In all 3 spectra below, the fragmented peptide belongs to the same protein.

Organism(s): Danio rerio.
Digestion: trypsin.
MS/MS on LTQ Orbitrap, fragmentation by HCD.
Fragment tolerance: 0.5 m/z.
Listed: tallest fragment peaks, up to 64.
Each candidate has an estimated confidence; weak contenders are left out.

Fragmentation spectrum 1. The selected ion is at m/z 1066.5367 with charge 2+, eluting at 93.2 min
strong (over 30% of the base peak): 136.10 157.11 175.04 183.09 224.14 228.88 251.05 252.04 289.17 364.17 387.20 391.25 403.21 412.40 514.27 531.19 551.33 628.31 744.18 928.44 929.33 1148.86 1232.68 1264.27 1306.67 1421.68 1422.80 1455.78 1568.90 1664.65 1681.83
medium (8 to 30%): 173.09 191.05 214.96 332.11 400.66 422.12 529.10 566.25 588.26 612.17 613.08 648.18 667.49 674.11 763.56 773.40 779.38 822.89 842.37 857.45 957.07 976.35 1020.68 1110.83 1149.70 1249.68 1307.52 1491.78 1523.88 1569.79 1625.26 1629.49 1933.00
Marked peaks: [(1421.68, "y13"), (1422.80, "y13 isotope"), (1306.67, "y12"), (744.18, "y6"), (928.44, "y8"), (175.04, "y1"), (183.09, "b2-H2O"), (136.10, "Imm-Y"), (1148.86, "y10"), (1681.83, "y15"), (1568.90, "y14"), (531.19, "y4"), (929.33, "y8 isotope"), (157.11, "y1-H2O"), (1149.70, "y10 isotope"), (173.09, "a2"), (1307.52, "y12 isotope"), (1249.68, "y11"), (857.45, "y7"), (1569.79, "y14 isotope")]
Putative peptide: VTSYLFDGTGYALVNNIER
Confidence in the match: secure, 99%

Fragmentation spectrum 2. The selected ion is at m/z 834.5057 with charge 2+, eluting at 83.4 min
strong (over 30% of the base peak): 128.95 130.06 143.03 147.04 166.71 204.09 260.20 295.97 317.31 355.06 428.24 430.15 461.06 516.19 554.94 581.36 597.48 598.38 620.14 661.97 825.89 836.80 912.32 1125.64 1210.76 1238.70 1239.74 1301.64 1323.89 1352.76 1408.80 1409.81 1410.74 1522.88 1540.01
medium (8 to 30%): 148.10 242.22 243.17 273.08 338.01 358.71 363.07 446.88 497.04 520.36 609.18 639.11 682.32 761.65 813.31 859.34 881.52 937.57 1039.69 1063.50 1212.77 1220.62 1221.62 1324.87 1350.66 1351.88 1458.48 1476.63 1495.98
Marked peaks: [(1408.80, "b13"), (147.04, "y1"), (317.31, "y3"), (260.20, "y2"), (1409.81, "b13 isotope"), (1238.70, "b11"), (430.15, "y4"), (598.38, "b5"), (581.36, "b5-NH3"), (1125.64, "b10"), (242.22, "y2-H2O"), (1221.62, "b11-NH3"), (1220.62, "b11-H2O"), (937.57, "b8"), (761.65, "b14(2+)")]
Putative peptide: ILQSRPELTSLIGLK
Confidence in the match: secure, 99%

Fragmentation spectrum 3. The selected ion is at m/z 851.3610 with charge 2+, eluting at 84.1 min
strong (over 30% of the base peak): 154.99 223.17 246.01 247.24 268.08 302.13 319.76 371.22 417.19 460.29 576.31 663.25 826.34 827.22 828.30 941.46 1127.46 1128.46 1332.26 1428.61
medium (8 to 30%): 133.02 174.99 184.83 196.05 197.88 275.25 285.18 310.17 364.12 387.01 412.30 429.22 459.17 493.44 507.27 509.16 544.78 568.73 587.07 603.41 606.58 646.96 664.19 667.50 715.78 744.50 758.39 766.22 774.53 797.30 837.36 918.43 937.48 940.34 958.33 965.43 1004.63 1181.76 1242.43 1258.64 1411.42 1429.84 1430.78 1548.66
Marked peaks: [(246.01, "a2"), (826.34, "y7"), (576.31, "y5"), (1127.46, "y9"), (1428.61, "y12"), (663.25, "y6"), (941.46, "y8"), (1128.46, "y9 isotope"), (371.22, "b3"), (174.99, "y1"), (133.02, "a1"), (664.19, "y6 isotope")]
Putative peptide: C(+57.02)LPGFWDYSPSGC(+57.02)R
Confidence in the match: secure, 99%

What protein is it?
Laminin alpha 4 (lama4, Q2TJF5).